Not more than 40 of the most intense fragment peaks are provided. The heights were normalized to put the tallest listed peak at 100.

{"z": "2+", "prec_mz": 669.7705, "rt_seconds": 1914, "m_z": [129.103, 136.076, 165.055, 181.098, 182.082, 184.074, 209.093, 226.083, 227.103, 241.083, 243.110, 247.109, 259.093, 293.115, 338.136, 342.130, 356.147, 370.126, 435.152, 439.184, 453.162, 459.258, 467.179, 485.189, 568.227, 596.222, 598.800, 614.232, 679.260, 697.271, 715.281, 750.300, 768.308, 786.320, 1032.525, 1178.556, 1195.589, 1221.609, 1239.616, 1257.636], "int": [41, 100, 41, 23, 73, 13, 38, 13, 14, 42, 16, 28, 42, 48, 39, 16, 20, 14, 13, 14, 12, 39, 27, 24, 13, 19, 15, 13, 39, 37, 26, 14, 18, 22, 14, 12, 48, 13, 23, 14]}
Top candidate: EPEEETANQEY 0.99
Modified residues: none
Formula: C55H79N13O26
Precursor error: +0.4 ppm
Share of listed intensity explained: 58%
Cleavages seen: 8 of 10
Source protein: Palladin (PALLD, Q8WX93)
Residues: 949-959
Protein's organism: Homo sapiens
Neutral mass: 1337.526 Da
Peak assignments:
- Y immonium, 136.08
- y(1), 182.08
- b(2)-H2O, 209.09
- b(2), 227.10
- internal-EE-H2O, 241.08
- internal-NQ, 243.11
- internal-EE, 259.09
- y(2)-H2O, 293.12
- b(3)-H2O, 338.14
- b(3), 356.15
- y(3), 439.18
- b(4)-H2O, 467.18
- b(4), 485.19
- b(5)-H2O, 596.22
- b(5), 614.23
- b(6)-H2O, 697.27
- b(6), 715.28
- b(7)-H2O, 768.31
- b(7), 786.32

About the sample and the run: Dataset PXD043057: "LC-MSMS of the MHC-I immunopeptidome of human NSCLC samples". Species sampled: Homo sapiens. Digestion enzyme: none used. Which instrument? orbitrap.